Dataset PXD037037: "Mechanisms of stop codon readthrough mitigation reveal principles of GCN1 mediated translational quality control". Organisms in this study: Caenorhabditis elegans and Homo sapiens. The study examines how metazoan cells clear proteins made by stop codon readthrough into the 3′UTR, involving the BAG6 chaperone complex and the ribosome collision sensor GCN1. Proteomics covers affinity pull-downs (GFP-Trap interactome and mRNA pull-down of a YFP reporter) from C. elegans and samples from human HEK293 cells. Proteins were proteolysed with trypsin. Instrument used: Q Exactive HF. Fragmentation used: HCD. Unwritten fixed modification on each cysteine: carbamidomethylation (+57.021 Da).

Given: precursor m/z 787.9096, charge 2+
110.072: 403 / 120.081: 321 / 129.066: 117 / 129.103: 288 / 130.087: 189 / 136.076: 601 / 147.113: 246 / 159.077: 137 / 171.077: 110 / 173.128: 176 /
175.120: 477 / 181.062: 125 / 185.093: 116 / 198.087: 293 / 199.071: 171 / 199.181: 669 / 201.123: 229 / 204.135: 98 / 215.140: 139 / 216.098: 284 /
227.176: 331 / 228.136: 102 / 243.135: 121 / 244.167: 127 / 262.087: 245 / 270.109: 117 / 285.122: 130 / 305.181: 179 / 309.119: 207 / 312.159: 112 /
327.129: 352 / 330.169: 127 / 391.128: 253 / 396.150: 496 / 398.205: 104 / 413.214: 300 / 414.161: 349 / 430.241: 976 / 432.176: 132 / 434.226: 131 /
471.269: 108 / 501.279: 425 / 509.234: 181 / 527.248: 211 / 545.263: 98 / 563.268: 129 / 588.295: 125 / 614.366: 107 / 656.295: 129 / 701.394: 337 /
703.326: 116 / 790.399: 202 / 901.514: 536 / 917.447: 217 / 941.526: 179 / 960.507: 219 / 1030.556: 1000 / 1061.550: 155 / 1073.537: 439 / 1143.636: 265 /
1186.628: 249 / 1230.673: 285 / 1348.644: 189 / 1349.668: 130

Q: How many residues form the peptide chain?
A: The peptide has 15 residues.

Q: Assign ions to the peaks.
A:
175.120 y1
430.241 y4
501.279 y5
614.366 y6
701.394 y7
901.514 y9
1030.556 y10
1143.636 y11
1230.673 y12
432.176 b4
545.263 b5
413.214 y4-NH3
199.071 b2-H2O
327.129 b3-H2O
414.161 b4-H2O
527.248 b5-H2O
656.295 b6-H2O
330.169 SIE internal

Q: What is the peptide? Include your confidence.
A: ESQSIELSSLAPGTR 0.99
Likely also present: ILGTETGINLEETGK (2+, m/z 787.92): y1 147.113, y2 204.135, b2 227.176, y3 305.181, y4 434.226, y5 563.268, y7 790.399, y9 960.507, y10 1061.550